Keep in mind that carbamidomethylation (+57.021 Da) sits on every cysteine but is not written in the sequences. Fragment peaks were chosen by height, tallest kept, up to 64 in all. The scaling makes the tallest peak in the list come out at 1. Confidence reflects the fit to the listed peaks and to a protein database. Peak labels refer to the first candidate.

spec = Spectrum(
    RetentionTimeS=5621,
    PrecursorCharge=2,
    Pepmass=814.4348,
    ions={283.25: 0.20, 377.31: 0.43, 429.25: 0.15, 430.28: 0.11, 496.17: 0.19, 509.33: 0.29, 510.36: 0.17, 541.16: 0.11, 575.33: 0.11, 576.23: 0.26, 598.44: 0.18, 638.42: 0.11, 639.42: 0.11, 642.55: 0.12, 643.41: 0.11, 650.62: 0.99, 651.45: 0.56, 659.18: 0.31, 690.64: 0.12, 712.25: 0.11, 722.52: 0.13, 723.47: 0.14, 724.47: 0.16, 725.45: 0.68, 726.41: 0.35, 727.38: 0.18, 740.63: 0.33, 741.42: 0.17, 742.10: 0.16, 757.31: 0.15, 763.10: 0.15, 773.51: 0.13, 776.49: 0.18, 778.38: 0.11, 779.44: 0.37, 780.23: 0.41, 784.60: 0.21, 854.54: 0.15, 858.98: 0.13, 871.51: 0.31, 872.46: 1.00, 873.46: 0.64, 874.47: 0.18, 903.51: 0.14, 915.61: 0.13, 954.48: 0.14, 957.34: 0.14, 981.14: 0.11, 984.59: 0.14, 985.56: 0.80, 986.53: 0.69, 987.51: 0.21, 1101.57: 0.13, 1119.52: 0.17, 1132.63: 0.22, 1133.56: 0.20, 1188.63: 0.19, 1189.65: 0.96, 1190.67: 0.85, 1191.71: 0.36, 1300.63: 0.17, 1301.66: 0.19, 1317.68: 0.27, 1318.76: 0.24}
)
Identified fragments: y3+ 377.31 | y4+ 509.33 | y5+ 638.42 | y6+ 725.45 | y7+ 872.46 | y8+ 985.56 | y9+ 1132.63 | y10+ 1189.65 | y11+ 1317.68 | b4+ 496.17 | b7+ 903.51 | b9+ 1119.52 | y11-NH3+ 1300.63 | b9-H2O+ 1101.57 | a2+ 283.25 | y6+ 13C 726.41 | y7+ 13C 873.46 | y10+ 13C 1190.67 | y11+ 13C 1318.76
Ranked matches:
* FYQGFLFSEK[Label:2H(4)]PEK[Label:2H(4)], secure
PTMs: a SILAC label on K10 and a SILAC label on K13; Mass error: +1.0 ppm; Matched intensity: 44%; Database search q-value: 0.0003

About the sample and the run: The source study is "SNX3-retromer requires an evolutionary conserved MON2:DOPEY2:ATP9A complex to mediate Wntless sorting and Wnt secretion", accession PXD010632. Species of origin: Homo sapiens. Recorded for this sample: strain: RPE-1; material: cell lysate; extract: GFP nanotrap immunoprecipitation; silac channels: GFP (light), GFP-SNX3 (medium), GFP-SNX12 (heavy). The digest was prepared with trypsin. Fragmentation was carried out by CID, with LTQ Orbitrap Velos as the instrument. MS2 resolution: low (0.5 m/z tolerance).